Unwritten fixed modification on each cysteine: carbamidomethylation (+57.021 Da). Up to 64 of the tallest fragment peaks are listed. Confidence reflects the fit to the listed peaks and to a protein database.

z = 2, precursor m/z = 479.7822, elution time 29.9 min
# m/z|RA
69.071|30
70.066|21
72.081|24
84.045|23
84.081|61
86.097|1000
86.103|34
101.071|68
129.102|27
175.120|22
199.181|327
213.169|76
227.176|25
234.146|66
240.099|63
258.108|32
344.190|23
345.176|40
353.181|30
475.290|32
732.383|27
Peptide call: IIEQLQSK - 90%
Modifications: none; Chemical formula: C42H75N11O14; Monoisotopic mass: 957.5495 Da; Precursor mass error: +0.4 ppm; Share of listed intensity explained: 88%; Cleavages seen: 3 of 7; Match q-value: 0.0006; Stretches of unproven order: E3-Q4, L5-Q6, S7-K8
Labelled peaks:
immonium E-H2O	84.05
immonium K-NH3	84.08
immonium L/I	86.10
immonium Q	101.07
y1-H2O	129.10
a2	199.18
b2	227.18
y2	234.15
EQ-H2O internal	240.10
EQ internal	258.11
y3-H2O	344.19
y3-NH3	345.18
y4	475.29
y6	732.38

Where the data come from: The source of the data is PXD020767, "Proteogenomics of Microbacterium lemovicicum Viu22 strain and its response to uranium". Organism of origin: Microbacterium sp. LEw-1055. Proteins separated by SDS-PAGE, bands sliced and digested with trypsin; peptides analysed by nanoLC-MS/MS on a Q Exactive HF with a 180-min gradient. Recorded for this sample: strain: Viu22. Enzyme used for proteolysis: trypsin. The spectra were recorded on Q Exactive HF.